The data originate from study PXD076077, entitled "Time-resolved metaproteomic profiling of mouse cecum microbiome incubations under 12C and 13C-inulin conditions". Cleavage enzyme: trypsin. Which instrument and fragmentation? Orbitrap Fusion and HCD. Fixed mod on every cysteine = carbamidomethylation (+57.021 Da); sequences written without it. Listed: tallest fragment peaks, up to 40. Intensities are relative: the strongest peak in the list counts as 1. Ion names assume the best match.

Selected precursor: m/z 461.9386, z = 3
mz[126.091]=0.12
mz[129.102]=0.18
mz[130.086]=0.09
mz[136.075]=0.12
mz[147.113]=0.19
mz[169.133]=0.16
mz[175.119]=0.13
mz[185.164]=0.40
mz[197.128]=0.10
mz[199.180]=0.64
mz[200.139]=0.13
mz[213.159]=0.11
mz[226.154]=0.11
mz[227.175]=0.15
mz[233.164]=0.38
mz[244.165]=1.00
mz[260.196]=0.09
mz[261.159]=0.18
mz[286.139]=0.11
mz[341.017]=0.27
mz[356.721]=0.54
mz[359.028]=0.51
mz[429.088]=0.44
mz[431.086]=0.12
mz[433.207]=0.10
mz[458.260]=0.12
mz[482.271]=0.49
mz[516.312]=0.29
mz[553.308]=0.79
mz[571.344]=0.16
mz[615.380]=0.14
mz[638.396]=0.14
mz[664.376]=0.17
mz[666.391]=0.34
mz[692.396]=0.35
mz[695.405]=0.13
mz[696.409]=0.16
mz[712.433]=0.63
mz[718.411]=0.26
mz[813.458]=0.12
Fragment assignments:
129.102: y1-H2O
130.086: y1-NH3
147.113: y1
175.119: b3-H2O^2
226.154: y2-H2O
244.165: y2
458.260: y4
482.271: b4
553.308: b5
571.344: y5
638.396: a6
666.391: b6
718.411: y6
813.458: b7
Peptide matches:
1) RIPDAIFIVDPK, probability 0.99
Formula: C65H106N16O17
Mass error: +1.3 ppm
Bonds covered: 7 of 11
Stretches of unproven order: R1-D4, V9-D10